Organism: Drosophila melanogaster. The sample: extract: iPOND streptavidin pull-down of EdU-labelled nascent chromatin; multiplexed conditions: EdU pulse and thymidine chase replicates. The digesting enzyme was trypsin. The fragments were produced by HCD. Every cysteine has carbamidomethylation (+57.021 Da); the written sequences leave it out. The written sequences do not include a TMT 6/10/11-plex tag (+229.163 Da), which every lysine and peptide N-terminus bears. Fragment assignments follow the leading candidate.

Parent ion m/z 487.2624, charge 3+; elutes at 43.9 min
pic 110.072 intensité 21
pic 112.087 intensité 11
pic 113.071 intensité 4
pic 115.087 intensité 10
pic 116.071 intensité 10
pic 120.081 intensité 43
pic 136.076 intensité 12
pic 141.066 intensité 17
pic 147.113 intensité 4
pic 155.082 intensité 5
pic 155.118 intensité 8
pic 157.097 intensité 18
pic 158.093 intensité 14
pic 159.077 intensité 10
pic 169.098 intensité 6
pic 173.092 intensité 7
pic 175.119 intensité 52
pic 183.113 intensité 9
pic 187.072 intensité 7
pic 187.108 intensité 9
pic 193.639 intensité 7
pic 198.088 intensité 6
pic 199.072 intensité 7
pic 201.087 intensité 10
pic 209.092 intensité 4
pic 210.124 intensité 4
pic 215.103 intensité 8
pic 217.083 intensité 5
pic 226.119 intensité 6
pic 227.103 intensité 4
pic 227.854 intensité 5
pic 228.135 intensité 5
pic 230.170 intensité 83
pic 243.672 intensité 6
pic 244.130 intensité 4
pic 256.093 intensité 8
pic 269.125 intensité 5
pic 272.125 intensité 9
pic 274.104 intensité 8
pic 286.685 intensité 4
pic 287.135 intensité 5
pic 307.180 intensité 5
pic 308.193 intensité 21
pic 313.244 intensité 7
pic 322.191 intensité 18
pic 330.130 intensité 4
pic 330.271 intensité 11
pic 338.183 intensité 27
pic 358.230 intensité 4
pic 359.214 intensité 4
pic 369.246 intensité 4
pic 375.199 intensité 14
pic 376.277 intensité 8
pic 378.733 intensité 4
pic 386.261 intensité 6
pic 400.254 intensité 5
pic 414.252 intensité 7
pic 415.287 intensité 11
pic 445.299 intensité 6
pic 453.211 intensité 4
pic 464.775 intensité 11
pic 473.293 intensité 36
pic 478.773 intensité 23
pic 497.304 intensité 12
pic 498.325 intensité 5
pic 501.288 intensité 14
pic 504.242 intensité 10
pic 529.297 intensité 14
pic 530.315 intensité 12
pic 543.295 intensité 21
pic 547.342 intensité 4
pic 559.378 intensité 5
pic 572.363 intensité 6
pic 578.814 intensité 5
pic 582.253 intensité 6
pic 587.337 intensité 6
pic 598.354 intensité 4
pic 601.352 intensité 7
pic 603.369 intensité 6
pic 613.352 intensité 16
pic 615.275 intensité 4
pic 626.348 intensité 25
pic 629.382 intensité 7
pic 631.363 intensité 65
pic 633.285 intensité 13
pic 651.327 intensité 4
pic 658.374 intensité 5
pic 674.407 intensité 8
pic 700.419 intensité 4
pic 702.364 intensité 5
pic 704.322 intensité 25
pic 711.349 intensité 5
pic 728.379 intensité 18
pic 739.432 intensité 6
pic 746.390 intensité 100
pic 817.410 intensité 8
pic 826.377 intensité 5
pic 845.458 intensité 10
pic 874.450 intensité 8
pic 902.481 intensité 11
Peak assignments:
175.119,y1
375.199,y3
504.242,y4
633.285,y5
704.322,y6
817.410,y7
193.639,b1++
322.191,b3++
378.733,b4++
414.252,b5++
478.773,b6++
543.295,b7++
578.814,b8++
158.093,y1-NH3
287.135,y2-NH3
615.275,y5-H2O
497.304,b2-NH3
626.348,b3-NH3
739.432,b4-NH3
330.130,internal AEE
112.087,imm. R-NH3
230.170,whole tag
Leading candidate: RQELAEEAER, near certain
Elemental formula: C57[13C]4H103N18[15N]O22
Calculated monoisotopic mass: 1458.7630 Da
Backbone bonds with an ion: 8 of 9
Precursor neutral mass: 1458.765 Da